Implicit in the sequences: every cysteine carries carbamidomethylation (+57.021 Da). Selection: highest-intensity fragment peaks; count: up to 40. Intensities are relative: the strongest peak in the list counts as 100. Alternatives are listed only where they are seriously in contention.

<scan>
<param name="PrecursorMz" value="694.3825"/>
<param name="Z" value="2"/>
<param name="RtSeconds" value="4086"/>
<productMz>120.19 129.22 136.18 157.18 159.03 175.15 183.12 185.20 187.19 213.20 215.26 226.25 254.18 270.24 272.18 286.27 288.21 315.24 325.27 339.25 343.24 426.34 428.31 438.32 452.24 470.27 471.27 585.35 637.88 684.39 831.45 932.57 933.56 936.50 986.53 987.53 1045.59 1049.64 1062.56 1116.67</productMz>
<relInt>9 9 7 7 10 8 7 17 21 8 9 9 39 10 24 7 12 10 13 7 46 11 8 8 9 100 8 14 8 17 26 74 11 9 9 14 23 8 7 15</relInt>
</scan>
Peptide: GTIAITFVDPTPR, 99%
Modified residues: none | Formula: C63H102N16O19 | Monoisotopic mass: 1386.7507 Da | Error: -0.2 ppm | Protein: Uncharacterized protein (SPN3US_0083, G5DEH6) | Observed mass: 1386.750 Da | Order taken from the database: G1-T2, P10-P12
Annotated peaks:
- 120.19: imm(F)
- 157.18: y1-H2O
- 159.03: b2
- 175.15: y1
- 254.18: b3-H2O or y2-H2O
- 272.18: y2 or b3
- 315.24: a4
- 325.27: b4-H2O
- 343.24: b4
- 428.31: a5
- 438.32: b5-H2O
- 452.24: y4-H2O
- 470.27: y4
- 471.27: y4+i
- 585.35: y5
- 684.39: y6
- 831.45: y7
- 932.57: y8
- 933.56: y8+i
- 987.53: a10
- 1045.59: y9
- 1116.67: y10

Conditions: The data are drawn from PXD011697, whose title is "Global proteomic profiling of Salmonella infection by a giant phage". In terms of species, the sample is from Salmonella phage SPN3US. Cleavage enzyme: trypsin. Measurements were performed with Orbitrap Fusion Lumos as the instrument. Fragment tolerance: 0.5 m/z.